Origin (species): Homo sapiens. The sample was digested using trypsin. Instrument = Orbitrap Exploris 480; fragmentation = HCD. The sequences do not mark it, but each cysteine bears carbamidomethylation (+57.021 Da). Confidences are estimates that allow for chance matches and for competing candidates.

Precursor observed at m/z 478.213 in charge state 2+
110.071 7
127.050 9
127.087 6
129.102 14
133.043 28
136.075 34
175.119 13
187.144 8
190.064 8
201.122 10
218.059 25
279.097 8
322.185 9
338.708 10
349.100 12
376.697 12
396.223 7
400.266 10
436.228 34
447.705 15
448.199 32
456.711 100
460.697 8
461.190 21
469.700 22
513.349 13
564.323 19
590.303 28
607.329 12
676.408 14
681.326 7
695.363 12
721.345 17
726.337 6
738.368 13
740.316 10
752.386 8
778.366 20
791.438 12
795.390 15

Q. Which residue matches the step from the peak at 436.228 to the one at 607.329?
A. gap=171.101; residue=lysine (K) with carbamylation; residue mass=171.101

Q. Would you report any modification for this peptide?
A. Yes. To report: carbamylation on K4.

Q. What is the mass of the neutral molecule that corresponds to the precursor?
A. That works out to 954.411 Da: (m/z − 1.00728) × 2.

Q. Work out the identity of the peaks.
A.
175.12 y1+ +R
322.19 y2+ +F
436.23 y3+ +N
607.33 y4+ +K(carb)
738.37 y5+ +M
795.39 y6+ +G
218.06 b2+ +CG
349.10 b3+ +M
590.30 y4-NH3+
721.35 y5-NH3+
778.37 y6-NH3+
133.04 a1+
190.06 a2+
469.70 precursor-NH3++

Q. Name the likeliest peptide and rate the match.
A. CGMK(carb)NFR (good, 90%)

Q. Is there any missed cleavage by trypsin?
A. None present.

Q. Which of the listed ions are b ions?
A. b2 and b3.

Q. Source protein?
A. Ubiquitin-conjugating enzyme E2 L3 (UBE2L3, P68036), residues 17 to 23.